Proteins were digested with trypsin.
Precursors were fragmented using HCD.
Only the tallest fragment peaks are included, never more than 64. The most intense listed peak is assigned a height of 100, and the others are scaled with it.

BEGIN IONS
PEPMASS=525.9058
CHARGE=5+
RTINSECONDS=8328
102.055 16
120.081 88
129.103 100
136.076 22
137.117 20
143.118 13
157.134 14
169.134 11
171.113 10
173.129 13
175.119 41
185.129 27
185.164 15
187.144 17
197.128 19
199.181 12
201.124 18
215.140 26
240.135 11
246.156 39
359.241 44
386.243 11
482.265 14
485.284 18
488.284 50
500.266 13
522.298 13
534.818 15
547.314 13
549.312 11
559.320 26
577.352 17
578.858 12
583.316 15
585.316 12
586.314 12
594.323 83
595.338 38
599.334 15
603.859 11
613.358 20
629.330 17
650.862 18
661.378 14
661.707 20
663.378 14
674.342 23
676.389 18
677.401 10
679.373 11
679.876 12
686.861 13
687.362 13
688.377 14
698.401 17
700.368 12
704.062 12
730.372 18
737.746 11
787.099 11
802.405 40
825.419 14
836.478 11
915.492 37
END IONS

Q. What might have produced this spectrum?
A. ELKELIQKELTIGSKLQDAEIAR, 0.99

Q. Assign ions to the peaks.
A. a1 102.06 | internal IG-CO 143.12 | internal IA-CO 157.13 | internal IG 171.11 | y1 175.12 | internal IA 185.13 | a2 215.14 | y2 246.16 | y3 359.24 | internal IGSK 386.24 | b4-H2O 482.27 | y4 488.28 | b4 500.27 | y9(2+) 522.30 | b9-H2O(2+) 547.31 | y5 559.32 | y11-H2O(2+) 585.32 | y11(2+) 594.32 | b5-H2O 595.34 | b10-H2O(2+) 603.86 | b5 613.36 | y12(2+) 650.86 | y6 674.34 | y7 802.41 | b7-H2O 836.48 | y8 915.49

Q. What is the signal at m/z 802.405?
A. m/z 802.405: y7, the last 7 residues (QDAEIAR), charge 1+.

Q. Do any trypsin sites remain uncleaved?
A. After K3, K8 and K15; 3 in total.